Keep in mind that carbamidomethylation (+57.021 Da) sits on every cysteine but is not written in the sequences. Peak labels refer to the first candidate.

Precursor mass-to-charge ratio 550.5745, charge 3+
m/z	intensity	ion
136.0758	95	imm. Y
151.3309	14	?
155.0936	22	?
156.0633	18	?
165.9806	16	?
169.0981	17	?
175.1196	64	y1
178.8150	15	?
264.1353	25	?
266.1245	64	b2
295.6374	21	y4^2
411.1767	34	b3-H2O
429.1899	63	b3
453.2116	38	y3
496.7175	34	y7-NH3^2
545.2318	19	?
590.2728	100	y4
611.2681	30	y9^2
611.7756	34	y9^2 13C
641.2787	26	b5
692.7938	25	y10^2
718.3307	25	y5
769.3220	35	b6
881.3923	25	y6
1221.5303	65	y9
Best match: HQYPDQYQHYDR (99%)
Modifications: none
Molecular formula: C73H96N22O23
Calculated mass: 1648.7019 Da
Precursor error: -0.1 ppm
Backbone bonds with an ion: 8 of 11
Source protein: Smad nuclear-interacting protein 1-like isoform X1 (LOC113497945, A0A7E5VZ19)
Taxon: Trichoplusia ni
Order taken from the database: H1-Q2, P4-D5, Y10-D11

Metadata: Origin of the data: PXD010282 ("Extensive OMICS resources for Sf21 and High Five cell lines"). Organisms in this study: Spodoptera frugiperda and Trichoplusia ni. Experimental condition: strain: High Five; material: cells; extract: tryptic peptides, high pH reversed-phase prefractionated; method: MaxQuant Andromeda peak list, HCD FTMS. Digest: trypsin. Multiply charged fragments may be listed at their singly charged m/z, since the data were charge-deconvoluted.